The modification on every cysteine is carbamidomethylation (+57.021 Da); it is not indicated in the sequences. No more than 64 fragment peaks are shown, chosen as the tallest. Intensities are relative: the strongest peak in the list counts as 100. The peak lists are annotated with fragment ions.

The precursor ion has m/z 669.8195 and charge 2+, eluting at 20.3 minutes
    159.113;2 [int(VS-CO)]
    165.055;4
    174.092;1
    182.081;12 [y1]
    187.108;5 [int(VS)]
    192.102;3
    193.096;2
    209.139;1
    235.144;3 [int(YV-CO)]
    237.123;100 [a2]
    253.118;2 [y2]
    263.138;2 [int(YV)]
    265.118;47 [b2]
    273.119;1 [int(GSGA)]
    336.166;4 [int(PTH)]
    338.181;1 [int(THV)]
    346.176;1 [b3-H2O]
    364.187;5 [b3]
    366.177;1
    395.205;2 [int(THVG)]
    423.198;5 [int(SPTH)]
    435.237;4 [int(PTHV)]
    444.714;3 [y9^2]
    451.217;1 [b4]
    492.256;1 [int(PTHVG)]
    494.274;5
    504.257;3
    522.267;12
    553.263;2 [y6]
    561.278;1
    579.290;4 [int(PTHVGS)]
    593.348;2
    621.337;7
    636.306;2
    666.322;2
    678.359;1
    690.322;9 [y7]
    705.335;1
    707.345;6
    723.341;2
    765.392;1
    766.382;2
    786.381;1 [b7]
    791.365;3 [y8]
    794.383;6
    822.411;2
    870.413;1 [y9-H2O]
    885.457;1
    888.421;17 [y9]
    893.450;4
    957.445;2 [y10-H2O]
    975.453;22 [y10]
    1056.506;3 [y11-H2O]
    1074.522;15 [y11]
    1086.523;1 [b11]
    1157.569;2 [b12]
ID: TYVSPTHVGSGAY (99%)
Modified residues: none
Calculated monoisotopic mass: 1337.6252 Da
Mass error: -0.5 ppm
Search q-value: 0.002
Protein match: Mitogen-activated protein kinase 13 (MAPK13, O15264)
Position in protein: 24-36
Protein's organism: Homo sapiens
Peptide ends: one end was not made by the enzyme
Order taken from the database: T1-Y2, V8-G11

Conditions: The origin of the sample is Homo sapiens. The study asks how tau filament core structure and phosphorylation of the disordered fuzzy coat affect tau seeding in primary neurons and mice. For the proteomics part, tau was phosphorylated in vitro with single kinases (CK1 delta, GSK3 beta, SAPK4) or a combination of all three. Excised gel bands were analysed by LC-MS/MS to map phosphorylation sites against untreated tau, with one run per treatment. Sample conditions: treatment: GSK3 beta + SAPK4 (MAPK13) + CK1 delta kinases. Peptides were produced with trypsin as the protease. These are HCD spectra acquired on Orbitrap Exploris 480.